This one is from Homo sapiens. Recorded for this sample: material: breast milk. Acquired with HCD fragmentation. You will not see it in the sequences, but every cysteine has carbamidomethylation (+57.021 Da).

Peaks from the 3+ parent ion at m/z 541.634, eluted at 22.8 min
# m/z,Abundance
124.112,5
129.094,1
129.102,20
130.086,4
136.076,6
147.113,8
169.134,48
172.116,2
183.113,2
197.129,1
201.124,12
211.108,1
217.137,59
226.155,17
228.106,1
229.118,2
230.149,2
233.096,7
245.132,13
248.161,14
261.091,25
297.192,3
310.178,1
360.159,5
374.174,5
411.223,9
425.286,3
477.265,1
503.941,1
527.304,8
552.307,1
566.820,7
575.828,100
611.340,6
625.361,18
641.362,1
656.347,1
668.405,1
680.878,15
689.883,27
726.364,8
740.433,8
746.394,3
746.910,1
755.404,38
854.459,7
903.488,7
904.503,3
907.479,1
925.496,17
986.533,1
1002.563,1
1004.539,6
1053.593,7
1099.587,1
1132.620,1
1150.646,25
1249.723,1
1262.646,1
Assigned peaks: y1-H2O 129.102; y1-NH3 130.086; immonium Y 136.076; y1 147.113; internal-VP-CO 169.134; internal-TV-H2O 183.113; internal-VP 197.129; internal-TV 201.124; internal-EV-H2O 211.108; a2 217.137; internal-PK 226.155; internal-EV 229.118; y2-H2O 230.149; internal-ME-CO 233.096; b2 245.132; y2 248.161; internal-ME 261.091; internal-PKA 297.192; internal-MEV 360.159; b3 374.174; y3 411.223; internal-PKAK 425.286; y13(3+) 503.941; y9(2+) 527.304; y10-H2O(2+) 566.820; y10(2+) 575.828; y5 611.340; y11(2+) 625.361; internal-PKAKDT 641.362; y12-H2O(2+) 680.878; y12(2+) 689.883; y6 726.364; y13-H2O(2+) 746.394; y13(2+) 755.404; y7 854.459; y8 925.496; y9 1053.593; y10 1150.646; y11 1249.723
Sequence: IMEVPKAKDTVYTK
How sure: confident
Alternatives: none close
Formula: C73H123N17O22S
Backbone bonds with an ion: 12 of 13
Residues the ladder does not order: T10-V11